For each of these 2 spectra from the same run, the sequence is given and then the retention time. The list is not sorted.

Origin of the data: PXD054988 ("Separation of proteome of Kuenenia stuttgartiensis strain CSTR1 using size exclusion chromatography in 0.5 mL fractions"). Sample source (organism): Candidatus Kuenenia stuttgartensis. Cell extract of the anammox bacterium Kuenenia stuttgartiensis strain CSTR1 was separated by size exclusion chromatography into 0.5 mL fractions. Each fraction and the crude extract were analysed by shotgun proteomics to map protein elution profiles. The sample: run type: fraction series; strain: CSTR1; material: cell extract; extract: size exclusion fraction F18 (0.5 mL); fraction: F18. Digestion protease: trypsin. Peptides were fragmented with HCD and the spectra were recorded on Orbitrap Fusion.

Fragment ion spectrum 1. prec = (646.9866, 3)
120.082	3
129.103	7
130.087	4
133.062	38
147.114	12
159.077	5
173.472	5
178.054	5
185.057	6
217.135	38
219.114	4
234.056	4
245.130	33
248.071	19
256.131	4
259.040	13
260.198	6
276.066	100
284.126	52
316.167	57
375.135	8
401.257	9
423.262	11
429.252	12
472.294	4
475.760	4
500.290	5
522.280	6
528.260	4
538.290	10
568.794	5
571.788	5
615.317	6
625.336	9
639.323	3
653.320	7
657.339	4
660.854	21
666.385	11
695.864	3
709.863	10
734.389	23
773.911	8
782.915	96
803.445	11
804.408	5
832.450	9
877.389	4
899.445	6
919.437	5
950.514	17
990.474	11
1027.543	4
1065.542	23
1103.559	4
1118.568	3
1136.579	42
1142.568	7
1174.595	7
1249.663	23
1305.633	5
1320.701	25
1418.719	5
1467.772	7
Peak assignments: y1 (147.114); y2 (260.198); y3 (423.262); y4 (538.290); y5 (666.385); y6 (803.445); y7 (950.514); y7++ (475.760); y8 (1065.542); y9 (1136.579); y9++ (568.794); y10 (1249.663); y10++ (625.336); y11 (1320.701); y11++ (660.854); y12 (1467.772); y12++ (734.389); y13++ (782.915); y13+++ (522.280); y14++ (832.450); b2 (276.066); b3 (375.135); y1-H2O (129.103); y1-NH3 (130.087); y9-H2O (1118.568); y13-H2O++ (773.911); a2 (248.071); int. PF-CO (217.135); int. FA (219.114); int. PF (245.130); int. PFA (316.167); int. PFAL (429.252); int. PFALA (500.290); int. DFHK (528.260); int. PFALAD (615.317); F immonium (120.082)
Top hit: DC[+57.0215]VPFALADFHKDYLK
Confidence: 99%
RT (min): 27.6

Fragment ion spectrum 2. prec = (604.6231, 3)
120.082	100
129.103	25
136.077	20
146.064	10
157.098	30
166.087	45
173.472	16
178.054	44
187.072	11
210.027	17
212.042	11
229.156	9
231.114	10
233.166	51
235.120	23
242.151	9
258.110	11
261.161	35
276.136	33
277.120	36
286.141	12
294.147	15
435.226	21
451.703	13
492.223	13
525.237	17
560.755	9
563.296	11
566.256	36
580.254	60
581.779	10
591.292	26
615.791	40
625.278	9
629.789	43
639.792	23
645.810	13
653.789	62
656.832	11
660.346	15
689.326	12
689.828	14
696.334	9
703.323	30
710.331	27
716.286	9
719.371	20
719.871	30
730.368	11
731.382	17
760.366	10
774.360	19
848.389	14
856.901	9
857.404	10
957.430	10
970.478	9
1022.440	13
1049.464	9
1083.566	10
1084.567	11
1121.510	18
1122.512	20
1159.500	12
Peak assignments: y1 (166.087); y2 (294.147); y9 (1122.512); y15++ (856.901); b2 (157.098); b3 (286.141); b6 (591.292); b11 (1121.510); b12++ (629.789); b13++ (703.323); y2-H2O (276.136); y2-NH3 (277.120); y15-NH3++ (848.389); a2 (129.103); a6 (563.296); int. GEA (258.110); F immonium (120.082); y15++ M+1 (857.404)
Top hit: VGEAPHVMENGHFIQF
Confidence: 99%
RT (min): 26.4